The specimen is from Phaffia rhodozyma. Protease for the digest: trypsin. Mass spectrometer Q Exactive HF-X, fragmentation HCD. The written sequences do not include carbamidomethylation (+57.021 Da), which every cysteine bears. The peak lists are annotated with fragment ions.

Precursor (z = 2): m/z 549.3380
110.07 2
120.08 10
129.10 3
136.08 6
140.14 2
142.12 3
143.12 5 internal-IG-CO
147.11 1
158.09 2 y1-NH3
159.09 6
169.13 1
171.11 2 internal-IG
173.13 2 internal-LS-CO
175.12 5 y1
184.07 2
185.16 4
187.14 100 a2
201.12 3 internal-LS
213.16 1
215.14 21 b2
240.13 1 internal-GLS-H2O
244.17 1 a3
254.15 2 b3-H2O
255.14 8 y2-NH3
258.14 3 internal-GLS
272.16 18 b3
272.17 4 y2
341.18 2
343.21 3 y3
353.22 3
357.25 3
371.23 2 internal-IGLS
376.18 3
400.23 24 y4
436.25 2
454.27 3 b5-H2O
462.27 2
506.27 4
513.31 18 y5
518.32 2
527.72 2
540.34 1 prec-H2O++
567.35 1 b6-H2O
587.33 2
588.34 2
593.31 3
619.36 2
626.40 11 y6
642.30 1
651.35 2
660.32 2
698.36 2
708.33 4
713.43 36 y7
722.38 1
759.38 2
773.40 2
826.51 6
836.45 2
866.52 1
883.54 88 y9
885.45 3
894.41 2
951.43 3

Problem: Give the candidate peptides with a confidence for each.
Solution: TIGLSLLGAPR
Match probability: 99%

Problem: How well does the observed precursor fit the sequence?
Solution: Theoretical m/z 549.3375; mass error +0.9 ppm.